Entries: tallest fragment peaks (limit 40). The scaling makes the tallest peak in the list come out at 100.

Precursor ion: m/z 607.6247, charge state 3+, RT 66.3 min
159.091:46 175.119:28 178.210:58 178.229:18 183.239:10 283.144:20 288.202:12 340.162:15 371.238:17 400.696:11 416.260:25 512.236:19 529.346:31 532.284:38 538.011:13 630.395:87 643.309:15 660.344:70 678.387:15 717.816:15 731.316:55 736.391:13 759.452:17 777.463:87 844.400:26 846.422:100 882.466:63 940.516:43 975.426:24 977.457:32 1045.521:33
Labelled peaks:
175.12: y1
532.28: y3
660.34: y4
846.42: y5
977.46: y6
731.32: b6
844.40: b7
975.43: b8
643.31: y4-NH3
340.16: internal-PQN
159.09: Imm-W
Candidate sequences: {"YPMPQNLMWQK(+114.04)DR": "confident"}
Mods: a diglycine remnant of ubiquitin on K11; Molecular formula: C80H121N23O22S2; Explained intensity: 43%; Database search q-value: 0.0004; Protein: Kelch-like protein 11 (KLHL11, Q9NVR0); Position in protein: 672-684; Organism: Homo sapiens; Precursor neutral mass: 1819.852 Da

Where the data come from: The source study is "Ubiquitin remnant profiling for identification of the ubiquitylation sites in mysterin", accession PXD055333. The analysed material came from Homo sapiens. Experimental condition: strain: HEK293T; material: cells; genotype: mysterin ATPase mutant (K2426A/K2775A) overexpression; extract: K-ε-GG ubiquitin remnant peptide enrichment. Proteolytic enzyme: trypsin. Measured on Orbitrap Fusion Lumos (HCD).